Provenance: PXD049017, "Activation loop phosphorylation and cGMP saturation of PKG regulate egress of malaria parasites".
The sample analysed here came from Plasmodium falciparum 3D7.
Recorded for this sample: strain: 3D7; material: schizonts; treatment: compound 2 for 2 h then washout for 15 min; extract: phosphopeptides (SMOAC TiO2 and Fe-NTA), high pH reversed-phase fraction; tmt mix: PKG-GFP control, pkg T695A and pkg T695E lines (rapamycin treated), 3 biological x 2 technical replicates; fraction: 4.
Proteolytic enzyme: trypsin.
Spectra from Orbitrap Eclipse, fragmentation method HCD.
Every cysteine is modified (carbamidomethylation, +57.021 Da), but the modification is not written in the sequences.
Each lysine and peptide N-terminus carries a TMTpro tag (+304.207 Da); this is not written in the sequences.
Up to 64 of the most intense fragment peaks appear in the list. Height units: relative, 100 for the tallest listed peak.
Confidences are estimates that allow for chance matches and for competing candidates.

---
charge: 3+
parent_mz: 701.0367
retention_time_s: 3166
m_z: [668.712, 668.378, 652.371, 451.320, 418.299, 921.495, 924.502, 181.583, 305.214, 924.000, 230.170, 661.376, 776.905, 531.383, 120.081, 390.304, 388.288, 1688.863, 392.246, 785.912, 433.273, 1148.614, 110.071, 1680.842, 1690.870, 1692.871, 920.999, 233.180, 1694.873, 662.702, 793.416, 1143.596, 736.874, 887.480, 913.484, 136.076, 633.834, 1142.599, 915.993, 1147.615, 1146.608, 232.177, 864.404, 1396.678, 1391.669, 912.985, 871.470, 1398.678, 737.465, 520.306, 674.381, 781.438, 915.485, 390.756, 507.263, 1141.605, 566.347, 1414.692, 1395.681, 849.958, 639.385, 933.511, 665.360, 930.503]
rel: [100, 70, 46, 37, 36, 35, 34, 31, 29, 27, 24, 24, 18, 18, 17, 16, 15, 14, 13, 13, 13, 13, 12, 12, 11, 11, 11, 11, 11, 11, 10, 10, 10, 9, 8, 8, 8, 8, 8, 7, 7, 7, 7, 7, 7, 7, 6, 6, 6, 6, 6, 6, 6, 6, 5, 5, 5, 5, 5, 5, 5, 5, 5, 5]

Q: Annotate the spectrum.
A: 451.320 [y1 +K]; 566.347 [y2 +D]; 781.438 [y4 +TN]; 633.834 [y8²⁺]; 418.299 [b1 +I]; 531.383 [b2 +I]; 736.874 [y10-H3PO4²⁺]; 793.416 [y11-H3PO4²⁺]; 737.465 [b4-H3PO4]; 776.905 [b11-H3PO4²⁺]; 390.304 [a1]; 668.378 [prec-H3PO4³⁺]; 110.071 [immonium H]; 305.214 [whole tag]; 668.712 [prec-H3PO4³⁺ iso1]

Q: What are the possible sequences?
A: IIHS[Phospho]AREETNDK (99%)

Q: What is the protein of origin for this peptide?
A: MATH and LRR domain-containing protein PFE0570w (PFE0570w, Q8I3Z1), residues 7553 to 7564.

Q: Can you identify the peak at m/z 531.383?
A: At m/z 531.383: b2, corresponding to the first 2 residues (II), charge 1+.

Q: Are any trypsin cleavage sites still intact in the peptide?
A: 1, namely after R6.